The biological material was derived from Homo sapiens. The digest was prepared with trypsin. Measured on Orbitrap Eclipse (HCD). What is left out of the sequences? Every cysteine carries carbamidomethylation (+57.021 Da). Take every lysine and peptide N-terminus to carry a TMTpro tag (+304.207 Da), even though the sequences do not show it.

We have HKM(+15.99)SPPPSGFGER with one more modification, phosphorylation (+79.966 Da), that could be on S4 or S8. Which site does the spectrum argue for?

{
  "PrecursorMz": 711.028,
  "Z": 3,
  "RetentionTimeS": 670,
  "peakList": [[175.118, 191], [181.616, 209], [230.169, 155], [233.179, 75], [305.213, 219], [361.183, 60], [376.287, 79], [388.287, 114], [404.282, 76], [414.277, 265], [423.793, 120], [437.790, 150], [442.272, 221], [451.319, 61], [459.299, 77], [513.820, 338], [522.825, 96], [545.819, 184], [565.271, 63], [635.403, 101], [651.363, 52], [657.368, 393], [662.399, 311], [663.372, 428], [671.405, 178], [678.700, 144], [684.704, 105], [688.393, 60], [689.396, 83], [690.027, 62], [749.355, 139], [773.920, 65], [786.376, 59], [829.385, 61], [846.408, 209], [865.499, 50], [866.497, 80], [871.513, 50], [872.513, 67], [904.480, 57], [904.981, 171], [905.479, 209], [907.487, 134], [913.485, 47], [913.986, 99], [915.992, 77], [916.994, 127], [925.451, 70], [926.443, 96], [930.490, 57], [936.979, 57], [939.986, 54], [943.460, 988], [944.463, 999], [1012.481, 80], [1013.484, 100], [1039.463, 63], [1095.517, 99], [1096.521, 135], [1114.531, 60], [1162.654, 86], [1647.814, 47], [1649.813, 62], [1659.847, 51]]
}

The location is S4: HKM(+15.99)S(+79.97)PPPSGFGER. The fragment evidence, y7 at 749.355, y8 at 846.408 and y9 at 943.460, agrees with S4 but not with S8.

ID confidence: confident, 99%
What each peak is: y9 isotope at 944.463 | y9 at 943.460 | a1 at 414.277 | b1 at 442.272 | whole tag at 305.213 | y8 at 846.408 | y1 at 175.118 | b4-H3PO4²⁺ at 545.819 | b2²⁺ at 437.790 | y7 at 749.355 | y10-H3PO4 isotope at 1013.484 | y10-H3PO4 at 1012.481 | y9-H2O at 925.451 | y5 at 565.271 | y8-NH3 at 829.385 | y3 at 361.183